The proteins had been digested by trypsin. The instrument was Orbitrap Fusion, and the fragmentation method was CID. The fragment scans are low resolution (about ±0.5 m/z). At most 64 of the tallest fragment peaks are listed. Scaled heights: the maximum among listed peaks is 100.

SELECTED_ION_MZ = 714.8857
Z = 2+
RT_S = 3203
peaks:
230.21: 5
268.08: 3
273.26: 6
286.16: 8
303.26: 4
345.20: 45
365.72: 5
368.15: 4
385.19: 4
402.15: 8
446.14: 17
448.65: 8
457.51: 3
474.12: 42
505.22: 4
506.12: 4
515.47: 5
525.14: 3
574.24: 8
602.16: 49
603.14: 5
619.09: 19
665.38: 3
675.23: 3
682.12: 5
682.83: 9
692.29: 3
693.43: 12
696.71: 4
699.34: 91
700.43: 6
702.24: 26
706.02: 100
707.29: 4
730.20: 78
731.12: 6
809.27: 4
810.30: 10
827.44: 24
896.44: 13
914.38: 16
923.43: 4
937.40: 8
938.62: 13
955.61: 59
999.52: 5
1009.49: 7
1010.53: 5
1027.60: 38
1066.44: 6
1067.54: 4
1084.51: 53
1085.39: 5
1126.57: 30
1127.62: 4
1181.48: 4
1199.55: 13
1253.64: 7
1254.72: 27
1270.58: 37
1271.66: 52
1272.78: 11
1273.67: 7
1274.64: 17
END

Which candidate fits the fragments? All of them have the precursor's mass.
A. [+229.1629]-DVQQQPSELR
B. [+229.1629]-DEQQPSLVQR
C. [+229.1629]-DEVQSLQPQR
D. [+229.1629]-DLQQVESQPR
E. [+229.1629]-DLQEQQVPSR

Option: B; peptide: [+229.1629]-DEQQPSLVQR. Tally of matched b and y ions: 4 for A, 15 for B, 7 for C, 3 for D and 3 for E.

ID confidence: confident, 99%
What each peak is:
y2 303.26
y3 402.15
y4 515.47
y6 699.34
y8 955.61
y9 1084.51
b1 345.20
b2 474.12
b4 730.20
b6 914.38
b7 1027.60
b8 1126.57
b9 1254.72
y2-17 286.16
y3-17 385.19
y8-18 937.40
y9-18 1066.44
b5-17 810.30
b6-18 896.44
b7-18 1009.49
a2 446.14
a3 574.24
a4 702.24
a7 999.52
b3 or y5 602.16
y7 or b5 827.44
prec-18^2+ 706.02
y6 isotope 700.43
b4 isotope 731.12
y9 isotope 1085.39
b8 isotope 1127.62